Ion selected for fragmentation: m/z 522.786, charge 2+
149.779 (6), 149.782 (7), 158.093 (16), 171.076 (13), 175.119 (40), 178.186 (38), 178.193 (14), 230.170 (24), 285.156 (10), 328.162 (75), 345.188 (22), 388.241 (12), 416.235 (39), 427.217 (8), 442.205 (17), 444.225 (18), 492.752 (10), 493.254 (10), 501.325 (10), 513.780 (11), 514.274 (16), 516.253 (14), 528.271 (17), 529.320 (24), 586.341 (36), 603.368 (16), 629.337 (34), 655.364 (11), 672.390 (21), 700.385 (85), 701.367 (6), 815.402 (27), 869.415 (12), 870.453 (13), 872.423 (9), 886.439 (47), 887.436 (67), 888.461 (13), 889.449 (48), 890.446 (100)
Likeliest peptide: (+229.16)-GEIGNP(+15.99)GR, 70%
Neutral mass: 1043.557 Da
Peak labels:
m/z 175.119: y1
m/z 345.188: y3
m/z 516.253: y5
m/z 629.337: y6
m/z 416.235: b2
m/z 529.320: b3
m/z 586.341: b4
m/z 700.385: b5
m/z 870.453: b7
m/z 158.093: y1-NH3
m/z 328.162: y3-NH3
m/z 442.205: y4-NH3
m/z 388.241: a2
m/z 501.325: a3
m/z 672.390: a5
m/z 513.780: precursor-H2O++
m/z 514.274: precursor-NH3++
m/z 171.076: int P(+15.99)G
m/z 285.156: int IGN
m/z 230.170: tag ion

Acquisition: Source species: Homo sapiens. Enzyme: trypsin. Setup: Q Exactive, HCD.